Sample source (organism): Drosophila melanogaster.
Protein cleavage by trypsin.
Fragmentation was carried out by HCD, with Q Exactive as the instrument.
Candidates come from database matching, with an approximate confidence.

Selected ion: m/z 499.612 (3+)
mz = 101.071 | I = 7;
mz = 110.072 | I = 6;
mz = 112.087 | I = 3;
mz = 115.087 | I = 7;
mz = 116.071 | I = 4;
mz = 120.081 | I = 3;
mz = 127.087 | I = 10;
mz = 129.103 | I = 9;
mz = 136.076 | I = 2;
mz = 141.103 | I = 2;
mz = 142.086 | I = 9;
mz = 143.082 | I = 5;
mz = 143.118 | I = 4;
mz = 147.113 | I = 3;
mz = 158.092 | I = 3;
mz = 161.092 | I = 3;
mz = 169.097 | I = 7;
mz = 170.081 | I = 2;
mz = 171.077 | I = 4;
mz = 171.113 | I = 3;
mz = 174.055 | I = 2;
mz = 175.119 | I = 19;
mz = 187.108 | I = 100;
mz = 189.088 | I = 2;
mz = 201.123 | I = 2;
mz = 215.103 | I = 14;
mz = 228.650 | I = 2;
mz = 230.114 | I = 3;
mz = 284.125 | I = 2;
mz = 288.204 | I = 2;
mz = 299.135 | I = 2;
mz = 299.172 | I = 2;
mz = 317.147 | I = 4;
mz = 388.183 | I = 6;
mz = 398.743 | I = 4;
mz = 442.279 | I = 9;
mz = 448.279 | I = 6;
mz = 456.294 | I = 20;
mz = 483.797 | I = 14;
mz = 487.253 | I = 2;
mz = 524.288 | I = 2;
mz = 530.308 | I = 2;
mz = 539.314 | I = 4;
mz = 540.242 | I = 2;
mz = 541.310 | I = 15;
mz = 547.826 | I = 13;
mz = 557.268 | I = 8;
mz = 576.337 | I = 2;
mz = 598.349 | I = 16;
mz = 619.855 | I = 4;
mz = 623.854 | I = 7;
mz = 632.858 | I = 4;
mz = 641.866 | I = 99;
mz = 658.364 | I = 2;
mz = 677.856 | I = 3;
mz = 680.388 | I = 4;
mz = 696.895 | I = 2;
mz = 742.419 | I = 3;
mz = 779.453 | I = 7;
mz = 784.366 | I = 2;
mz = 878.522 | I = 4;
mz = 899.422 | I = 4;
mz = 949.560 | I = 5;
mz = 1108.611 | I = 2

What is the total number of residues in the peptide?
The peptide is 14 residues long.

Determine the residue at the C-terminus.
Arginine (R)

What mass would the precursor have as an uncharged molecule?
1495.814 Da, i.e. (m/z − 1.00728) × 3.

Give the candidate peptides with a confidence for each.
DVSTQAVVRPPATR (prob. 99%)

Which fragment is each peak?
- 175.119: y1
- 541.310: y5
- 398.743: y7^2+
- 448.279: y8^2+
- 483.797: y9^2+
- 547.826: y10^2+
- 598.349: y11^2+
- 641.866: y12^2+
- 215.103: b2
- 158.092: y1-17
- 524.288: y5-17
- 680.388: y6-17
- 779.453: y7-17
- 878.522: y8-17
- 949.560: y9-17
- 539.314: y10-17^2+
- 632.858: y12-18^2+
- 284.125: b3-18
- 187.108: a2
- 141.103: internal PA-28
- 143.118: internal AV-28
- 161.092: internal ST-28
- 169.097: internal PA
- 171.077: internal ST-18
- 171.113: internal AV
- 189.088: internal ST
- 230.114: internal TQ
- 299.135: internal STQ-18
- 299.172: internal QAV
- 317.147: internal STQ
- 388.183: internal STQA
- 101.071: immonium Q
- 112.087: immonium R-17

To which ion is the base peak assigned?
m/z 187.108 is a2: the first 2 residues (DV), charge 1+, minus CO.

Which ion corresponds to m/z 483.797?
The m/z 483.797 peak is y9^2+, meaning the last 9 residues (AVVRPPATR), charge 2+.

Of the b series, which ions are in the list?
b2.

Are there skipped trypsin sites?
Missed sites: 0.